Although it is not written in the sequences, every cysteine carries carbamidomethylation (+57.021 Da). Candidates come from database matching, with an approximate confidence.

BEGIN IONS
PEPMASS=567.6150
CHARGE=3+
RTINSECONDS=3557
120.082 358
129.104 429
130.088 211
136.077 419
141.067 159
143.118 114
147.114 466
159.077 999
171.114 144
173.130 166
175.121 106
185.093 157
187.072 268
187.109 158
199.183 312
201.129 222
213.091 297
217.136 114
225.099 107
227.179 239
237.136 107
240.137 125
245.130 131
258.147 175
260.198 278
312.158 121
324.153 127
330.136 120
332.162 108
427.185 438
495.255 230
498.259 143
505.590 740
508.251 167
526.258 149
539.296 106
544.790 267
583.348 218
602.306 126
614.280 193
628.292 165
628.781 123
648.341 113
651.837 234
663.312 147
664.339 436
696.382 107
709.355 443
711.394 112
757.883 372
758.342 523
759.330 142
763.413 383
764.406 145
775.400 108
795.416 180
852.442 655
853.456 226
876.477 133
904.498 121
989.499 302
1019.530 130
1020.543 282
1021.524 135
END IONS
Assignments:
- 147.114: y1 +K
- 260.198: y2 +L
- 583.348: y4 +WH
- 795.416: y6 +PD
- 852.442: y7 +G
- 989.499: y8 +H
- 495.255: y8 2+
- 544.790: y9 2+ +V
- 602.306: y10 2+ +D
- 651.837: y11 2+ +V
- 709.355: y12 2+ +D
- 757.883: y13 2+ +P
- 505.590: y13 3+
- 187.072: b2 +DA
- 129.104: y1-H2O
- 130.088: y1-NH3
- 159.077: a2
- 312.158: int(PDV)
- 427.185: int(PDVD)
- 526.258: int(PDVDV)
- 663.312: int(PDVDVH)
Best match: DAPDVDVHGPDWHLK
Reliability: high, 99%
Modified residues: none
Molecular formula: C76H109N21O24
Matched intensity: 48%
Bond coverage: 11 of 14
Protein's organism: Homo sapiens
Termini: one end was not made by the enzyme

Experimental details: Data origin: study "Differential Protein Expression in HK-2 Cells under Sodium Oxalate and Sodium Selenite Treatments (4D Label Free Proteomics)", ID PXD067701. Sampled organism(s): Homo sapiens. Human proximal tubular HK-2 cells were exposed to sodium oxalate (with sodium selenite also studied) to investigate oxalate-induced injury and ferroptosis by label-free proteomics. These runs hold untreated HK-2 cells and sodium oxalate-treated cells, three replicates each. Enzyme: trypsin. For these measurements the instrument was Q Exactive and fragmentation was done by HCD.